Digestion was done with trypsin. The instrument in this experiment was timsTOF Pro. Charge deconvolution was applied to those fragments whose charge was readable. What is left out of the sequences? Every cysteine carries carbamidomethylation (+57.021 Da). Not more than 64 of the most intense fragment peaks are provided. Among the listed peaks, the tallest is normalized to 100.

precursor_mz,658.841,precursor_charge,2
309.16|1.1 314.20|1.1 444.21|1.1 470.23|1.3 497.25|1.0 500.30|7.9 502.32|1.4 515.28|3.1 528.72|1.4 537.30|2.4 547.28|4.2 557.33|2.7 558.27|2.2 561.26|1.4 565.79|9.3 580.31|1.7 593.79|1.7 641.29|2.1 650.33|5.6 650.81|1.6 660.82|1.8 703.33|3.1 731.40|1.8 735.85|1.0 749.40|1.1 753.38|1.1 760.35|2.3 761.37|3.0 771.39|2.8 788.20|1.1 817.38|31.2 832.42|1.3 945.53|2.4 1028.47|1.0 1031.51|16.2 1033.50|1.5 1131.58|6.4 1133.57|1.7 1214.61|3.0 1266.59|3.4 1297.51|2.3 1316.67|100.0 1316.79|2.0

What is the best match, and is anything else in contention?
SVVK(hib)GGAADVDGR
Chance of being right: 90%

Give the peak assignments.
1316.67 precursor+, 817.38 y9+, 1031.51 y10+, 565.79 y11++, 500.30 b4+, 650.33 precursor-NH3++, 703.33 y7+, 557.33 b5+, 760.35 y8+, 561.26 y5+